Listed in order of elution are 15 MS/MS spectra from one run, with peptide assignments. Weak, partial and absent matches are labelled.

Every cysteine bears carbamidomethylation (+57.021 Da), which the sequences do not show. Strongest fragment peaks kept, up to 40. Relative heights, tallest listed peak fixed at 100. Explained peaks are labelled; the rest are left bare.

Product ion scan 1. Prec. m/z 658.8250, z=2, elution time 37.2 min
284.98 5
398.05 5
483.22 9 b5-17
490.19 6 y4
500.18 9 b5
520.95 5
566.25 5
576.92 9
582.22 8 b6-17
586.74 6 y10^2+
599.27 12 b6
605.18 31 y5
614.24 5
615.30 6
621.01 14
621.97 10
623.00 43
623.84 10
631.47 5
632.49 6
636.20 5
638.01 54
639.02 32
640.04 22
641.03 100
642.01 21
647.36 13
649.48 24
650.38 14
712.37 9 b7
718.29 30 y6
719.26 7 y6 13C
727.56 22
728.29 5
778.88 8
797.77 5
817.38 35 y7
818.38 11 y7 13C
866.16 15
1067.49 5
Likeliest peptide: GSNQLVIDEADR, 90%
Formula: C53H89N17O22; Measured neutral mass: 1315.635 Da

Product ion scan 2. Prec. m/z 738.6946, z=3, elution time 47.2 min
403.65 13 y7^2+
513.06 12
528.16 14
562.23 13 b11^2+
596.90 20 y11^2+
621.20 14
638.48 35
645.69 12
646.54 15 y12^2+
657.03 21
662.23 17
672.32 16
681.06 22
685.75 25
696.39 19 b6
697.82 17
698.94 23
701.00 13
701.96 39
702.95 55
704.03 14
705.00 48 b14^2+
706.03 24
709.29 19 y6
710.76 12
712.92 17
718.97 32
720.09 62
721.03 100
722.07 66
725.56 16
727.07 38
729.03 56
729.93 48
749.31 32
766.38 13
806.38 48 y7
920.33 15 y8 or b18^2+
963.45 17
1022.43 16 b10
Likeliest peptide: ANMHELGLGVTGNNPNYGTVR, 85%; or none of these, 15%
Formula: C93H148N30O31S; Measured neutral mass: 2213.062 Da

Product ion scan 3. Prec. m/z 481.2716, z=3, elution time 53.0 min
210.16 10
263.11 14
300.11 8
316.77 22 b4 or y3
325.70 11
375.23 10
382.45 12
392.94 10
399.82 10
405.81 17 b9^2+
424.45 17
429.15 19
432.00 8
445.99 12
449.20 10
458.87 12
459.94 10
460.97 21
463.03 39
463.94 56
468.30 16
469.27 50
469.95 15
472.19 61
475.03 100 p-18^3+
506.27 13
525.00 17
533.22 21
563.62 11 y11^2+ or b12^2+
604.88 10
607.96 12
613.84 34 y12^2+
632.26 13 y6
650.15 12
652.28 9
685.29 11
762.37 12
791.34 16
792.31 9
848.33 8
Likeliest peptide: SGATPILVATDVAAR, 60%; or none of these, 40%
Measured neutral mass: 1440.793 Da

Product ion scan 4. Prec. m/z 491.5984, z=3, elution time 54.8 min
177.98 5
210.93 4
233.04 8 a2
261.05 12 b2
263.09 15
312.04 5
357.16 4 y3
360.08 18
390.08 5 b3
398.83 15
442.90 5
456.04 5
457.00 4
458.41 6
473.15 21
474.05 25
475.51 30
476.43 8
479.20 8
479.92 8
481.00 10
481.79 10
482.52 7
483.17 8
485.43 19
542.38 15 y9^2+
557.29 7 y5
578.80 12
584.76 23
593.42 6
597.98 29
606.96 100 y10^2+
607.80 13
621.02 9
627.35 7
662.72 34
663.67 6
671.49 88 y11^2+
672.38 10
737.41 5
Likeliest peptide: MEELYLHSLPIK, 99%
Formula: C68H109N15O19S; Measured neutral mass: 1471.773 Da

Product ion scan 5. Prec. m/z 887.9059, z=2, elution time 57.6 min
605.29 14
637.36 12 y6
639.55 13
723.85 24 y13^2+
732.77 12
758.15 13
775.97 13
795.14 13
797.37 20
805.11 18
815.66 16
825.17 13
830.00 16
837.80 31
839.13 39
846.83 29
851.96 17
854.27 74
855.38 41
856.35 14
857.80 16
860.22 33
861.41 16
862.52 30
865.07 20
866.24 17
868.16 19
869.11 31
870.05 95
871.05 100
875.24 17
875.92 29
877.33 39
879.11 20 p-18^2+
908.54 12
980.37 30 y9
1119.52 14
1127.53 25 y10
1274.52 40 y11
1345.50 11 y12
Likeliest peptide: SGIATAFFNDNNSSMAK, 90%
Formula: C75H115N21O27S; Measured neutral mass: 1773.797 Da

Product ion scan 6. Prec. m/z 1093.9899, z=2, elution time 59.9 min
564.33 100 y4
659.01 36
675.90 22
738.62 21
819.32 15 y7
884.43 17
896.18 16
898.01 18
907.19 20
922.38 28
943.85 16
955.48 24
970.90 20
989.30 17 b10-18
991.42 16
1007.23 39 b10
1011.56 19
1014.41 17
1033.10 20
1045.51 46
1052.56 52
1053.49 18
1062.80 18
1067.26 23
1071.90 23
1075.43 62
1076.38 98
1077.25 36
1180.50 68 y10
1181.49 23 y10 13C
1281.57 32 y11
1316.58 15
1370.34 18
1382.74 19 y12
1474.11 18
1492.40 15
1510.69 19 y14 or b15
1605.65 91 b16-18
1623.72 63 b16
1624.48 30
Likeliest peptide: DEDDTTGATTPYTAAIPEYR, 90%
Formula: C93H139N23O38; Measured neutral mass: 2185.965 Da

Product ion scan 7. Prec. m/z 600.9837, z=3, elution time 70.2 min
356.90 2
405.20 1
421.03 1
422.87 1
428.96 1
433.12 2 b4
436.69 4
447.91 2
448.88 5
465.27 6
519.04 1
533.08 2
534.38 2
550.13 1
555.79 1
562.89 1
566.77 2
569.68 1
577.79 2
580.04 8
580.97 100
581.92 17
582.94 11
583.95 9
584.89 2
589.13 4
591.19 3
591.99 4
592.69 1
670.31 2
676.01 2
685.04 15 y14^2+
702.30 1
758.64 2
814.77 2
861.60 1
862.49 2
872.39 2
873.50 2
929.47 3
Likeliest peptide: ATLFPGDGIGPEIAESVK, 90%
Formula: C81H129N19O27; Measured neutral mass: 1799.929 Da

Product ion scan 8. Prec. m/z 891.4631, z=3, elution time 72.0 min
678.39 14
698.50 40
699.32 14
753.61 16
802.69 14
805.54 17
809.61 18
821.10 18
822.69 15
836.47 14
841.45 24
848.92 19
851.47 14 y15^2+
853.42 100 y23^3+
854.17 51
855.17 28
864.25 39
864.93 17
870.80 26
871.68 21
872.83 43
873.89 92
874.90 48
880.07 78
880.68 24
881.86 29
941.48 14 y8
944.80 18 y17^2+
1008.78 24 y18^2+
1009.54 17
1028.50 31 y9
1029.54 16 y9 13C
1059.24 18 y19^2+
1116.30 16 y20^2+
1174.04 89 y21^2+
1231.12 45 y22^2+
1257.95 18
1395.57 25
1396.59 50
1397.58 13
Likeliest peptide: NPDDNTQVSLIYANVSPDDILLKK, 90%
Formula: C117H190N30O41; Measured neutral mass: 2671.367 Da

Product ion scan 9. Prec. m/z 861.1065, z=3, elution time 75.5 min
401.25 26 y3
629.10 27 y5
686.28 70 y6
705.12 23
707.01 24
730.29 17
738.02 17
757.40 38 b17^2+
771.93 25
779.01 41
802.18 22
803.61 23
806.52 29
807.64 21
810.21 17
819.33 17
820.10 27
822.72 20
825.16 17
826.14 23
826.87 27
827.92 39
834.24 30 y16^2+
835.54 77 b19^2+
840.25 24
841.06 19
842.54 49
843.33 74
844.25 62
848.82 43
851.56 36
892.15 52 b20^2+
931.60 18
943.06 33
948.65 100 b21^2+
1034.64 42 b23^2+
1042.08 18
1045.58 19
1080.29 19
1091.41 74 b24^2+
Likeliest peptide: VISDAGGGGVTEEQAAAVGLLGDLPER, 60%; or none of these, 40%
Measured neutral mass: 2580.298 Da

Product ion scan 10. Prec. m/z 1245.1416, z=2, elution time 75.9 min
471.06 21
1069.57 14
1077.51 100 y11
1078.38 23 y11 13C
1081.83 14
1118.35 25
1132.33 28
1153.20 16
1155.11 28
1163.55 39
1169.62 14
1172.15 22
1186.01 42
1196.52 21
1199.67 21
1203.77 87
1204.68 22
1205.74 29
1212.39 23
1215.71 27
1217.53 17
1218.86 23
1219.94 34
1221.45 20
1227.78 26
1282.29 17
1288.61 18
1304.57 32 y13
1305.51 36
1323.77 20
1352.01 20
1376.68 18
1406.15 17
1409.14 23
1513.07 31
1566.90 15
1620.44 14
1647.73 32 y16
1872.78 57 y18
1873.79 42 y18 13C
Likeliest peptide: VELSSTPQTEINLPFITADASGAK, 60%; or none of these, 40%
Measured neutral mass: 2488.269 Da

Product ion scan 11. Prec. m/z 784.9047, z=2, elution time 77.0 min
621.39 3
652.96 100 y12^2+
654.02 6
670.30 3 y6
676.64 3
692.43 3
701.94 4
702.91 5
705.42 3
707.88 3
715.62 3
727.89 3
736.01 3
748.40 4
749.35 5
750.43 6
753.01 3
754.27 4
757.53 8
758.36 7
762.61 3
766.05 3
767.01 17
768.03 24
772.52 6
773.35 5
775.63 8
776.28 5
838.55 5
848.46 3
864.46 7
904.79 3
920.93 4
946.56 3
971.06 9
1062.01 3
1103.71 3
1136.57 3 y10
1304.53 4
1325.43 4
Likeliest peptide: TYPAGFM[Oxidation]DIISIPK, 90%
Formula: C73H113N15O21S; Measured neutral mass: 1567.795 Da

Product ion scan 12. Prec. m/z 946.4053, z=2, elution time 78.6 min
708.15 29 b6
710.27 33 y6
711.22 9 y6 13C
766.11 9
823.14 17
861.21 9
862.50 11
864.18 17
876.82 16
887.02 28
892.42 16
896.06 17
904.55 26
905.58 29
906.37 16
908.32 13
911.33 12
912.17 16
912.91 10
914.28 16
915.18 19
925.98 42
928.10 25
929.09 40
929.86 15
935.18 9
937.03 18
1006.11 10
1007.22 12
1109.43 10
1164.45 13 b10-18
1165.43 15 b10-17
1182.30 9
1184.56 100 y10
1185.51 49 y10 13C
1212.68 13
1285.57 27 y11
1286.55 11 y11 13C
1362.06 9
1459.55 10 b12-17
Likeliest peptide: DFDNDTPYTIM[Oxidation]FGPDK, 90%
Formula: C84H118N18O30S; Measured neutral mass: 1890.796 Da

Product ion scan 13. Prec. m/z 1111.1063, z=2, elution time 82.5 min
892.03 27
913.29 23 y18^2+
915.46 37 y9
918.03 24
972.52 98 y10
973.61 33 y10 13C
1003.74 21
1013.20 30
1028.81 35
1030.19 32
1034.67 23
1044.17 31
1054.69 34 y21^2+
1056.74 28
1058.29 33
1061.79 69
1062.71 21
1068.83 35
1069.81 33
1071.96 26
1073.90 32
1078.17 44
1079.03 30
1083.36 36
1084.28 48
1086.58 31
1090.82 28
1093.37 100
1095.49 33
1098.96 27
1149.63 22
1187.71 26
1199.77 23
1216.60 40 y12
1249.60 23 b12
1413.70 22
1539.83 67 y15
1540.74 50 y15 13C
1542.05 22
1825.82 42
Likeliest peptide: LPADPSTPIIMIGPGTGLAPFR, 90%
Formula: C102H165N25O28S; Measured neutral mass: 2220.198 Da

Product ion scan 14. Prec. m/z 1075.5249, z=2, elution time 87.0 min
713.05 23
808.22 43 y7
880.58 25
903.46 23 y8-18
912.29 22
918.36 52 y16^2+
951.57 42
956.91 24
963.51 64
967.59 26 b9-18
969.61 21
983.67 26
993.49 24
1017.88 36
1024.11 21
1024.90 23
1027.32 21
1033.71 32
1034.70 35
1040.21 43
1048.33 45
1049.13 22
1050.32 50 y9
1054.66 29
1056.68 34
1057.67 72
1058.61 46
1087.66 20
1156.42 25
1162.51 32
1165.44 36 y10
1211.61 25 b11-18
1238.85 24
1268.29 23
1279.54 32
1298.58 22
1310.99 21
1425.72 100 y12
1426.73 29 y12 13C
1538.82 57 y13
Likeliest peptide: ENAPSIIFIDEIDSLCGTR, 90%
Formula: C92H148N24O33S; Measured neutral mass: 2149.035 Da

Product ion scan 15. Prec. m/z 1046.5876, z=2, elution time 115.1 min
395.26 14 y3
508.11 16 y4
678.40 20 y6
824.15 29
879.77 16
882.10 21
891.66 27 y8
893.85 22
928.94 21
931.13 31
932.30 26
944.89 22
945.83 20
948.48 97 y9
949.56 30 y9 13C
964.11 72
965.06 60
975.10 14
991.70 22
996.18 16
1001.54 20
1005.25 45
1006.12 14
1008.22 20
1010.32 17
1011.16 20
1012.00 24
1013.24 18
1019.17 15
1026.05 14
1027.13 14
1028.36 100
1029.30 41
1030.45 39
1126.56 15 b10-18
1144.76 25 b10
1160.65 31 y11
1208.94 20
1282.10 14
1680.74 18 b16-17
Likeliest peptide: DFLELSNLLVGNVGLIFTK, 90%
Formula: C98H158N22O28; Measured neutral mass: 2091.161 Da

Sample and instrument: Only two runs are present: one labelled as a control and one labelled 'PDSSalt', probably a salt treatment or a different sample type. Protease for the digest: trypsin. Note that fragmentation was by CID. The fragment scans are low resolution (about ±0.5 m/z).